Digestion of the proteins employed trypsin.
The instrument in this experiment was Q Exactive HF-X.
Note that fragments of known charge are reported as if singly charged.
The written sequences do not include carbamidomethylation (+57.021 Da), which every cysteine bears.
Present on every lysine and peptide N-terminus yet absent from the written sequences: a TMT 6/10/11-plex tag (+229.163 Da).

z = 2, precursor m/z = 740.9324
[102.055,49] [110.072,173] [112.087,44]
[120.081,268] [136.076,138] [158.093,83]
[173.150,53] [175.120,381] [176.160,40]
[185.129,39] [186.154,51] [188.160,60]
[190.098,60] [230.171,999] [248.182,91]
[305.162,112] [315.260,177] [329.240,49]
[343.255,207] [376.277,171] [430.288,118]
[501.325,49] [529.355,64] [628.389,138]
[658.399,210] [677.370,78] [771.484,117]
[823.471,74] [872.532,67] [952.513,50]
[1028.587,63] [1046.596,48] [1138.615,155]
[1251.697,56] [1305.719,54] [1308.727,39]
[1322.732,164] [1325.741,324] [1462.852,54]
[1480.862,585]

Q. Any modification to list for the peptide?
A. Nope.

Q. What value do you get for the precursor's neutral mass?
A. 1479.850 Da, from (m/z − 1.00728) × 2.

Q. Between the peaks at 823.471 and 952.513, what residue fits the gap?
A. The two peaks differ by 129.042; this matches glutamate (E), residue mass 129.043.

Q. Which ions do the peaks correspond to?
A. 175.12 y1 | 823.47 y7 | 952.51 y8 | 1138.62 y10 | 343.26 b1 | 430.29 b2 | 529.36 b3 | 658.40 b4 | 771.48 b5 | 872.53 b6 | 1046.60 b8 | 158.09 y1-NH3 | 305.16 y2-NH3 | 1028.59 b8-H2O | 315.26 a1 | 1480.86 parent | 102.06 imm E | 112.09 imm R-NH3 | 120.08 imm F | 230.17 whole tag

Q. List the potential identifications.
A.
* LSVELTSSLFR	0.99